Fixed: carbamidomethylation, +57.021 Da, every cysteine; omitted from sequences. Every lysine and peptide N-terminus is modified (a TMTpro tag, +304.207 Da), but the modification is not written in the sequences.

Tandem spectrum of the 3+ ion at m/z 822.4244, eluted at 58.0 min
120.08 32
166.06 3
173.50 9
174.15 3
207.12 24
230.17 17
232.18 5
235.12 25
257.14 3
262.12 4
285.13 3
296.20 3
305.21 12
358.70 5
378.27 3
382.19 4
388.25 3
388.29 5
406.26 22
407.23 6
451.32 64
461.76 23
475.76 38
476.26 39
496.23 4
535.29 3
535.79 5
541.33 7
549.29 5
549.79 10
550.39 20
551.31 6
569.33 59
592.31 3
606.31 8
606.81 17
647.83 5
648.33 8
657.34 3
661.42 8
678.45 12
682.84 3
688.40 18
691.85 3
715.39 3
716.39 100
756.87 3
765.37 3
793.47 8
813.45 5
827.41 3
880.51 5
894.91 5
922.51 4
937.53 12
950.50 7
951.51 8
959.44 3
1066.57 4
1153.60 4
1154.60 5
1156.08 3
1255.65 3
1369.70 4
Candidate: TYFPHFNTSEGSDQVK - very high
Modifications: only the fixed ones
Molecular formula: C99[13C]14H167N23[15N]4O34
Share of listed intensity explained: 79%
Neutral mass: 2464.251 Da
Matched peaks: 716.39 = b3, 451.32 = y1, 569.33 = b2, 476.26 = b5^2+ M+1, 475.76 = b5^2+, 120.08 = imm(F), 235.12 = int. PH, 207.12 = int. PH-CO, 406.26 = b1, 550.39 = y2, 688.40 = a3, 678.45 = y3, 937.53 = y6, 305.21 = whole tag, 951.51 = b5 M+1, 648.33 = b8-H2O^2+ M+1, 661.42 = y3-NH3, 793.47 = y4, 606.31 = b7^2+, 950.50 = b5, 541.33 = a2, 551.31 = b2-H2O, 647.83 = b8-H2O^2+, 549.29 = b6^2+, 1154.60 = y8 M+1, 813.45 = b4, 880.51 = y5, 1153.60 = y8, 1066.57 = y7, 262.12 = int. FN, 922.51 = a5, 496.23 = int. PHFN, 382.19 = int. FPH, 257.14 = int. HF-CO, 285.13 = int. HF, 378.27 = a1

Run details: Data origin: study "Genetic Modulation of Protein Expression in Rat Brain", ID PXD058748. Taxon: Rattus norvegicus. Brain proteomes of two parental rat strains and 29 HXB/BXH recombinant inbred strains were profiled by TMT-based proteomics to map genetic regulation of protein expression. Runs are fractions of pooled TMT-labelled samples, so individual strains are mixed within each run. Conditions of this sample: material: whole brain. The proteins underwent trypsin digestion. Acquired on Orbitrap Fusion with HCD.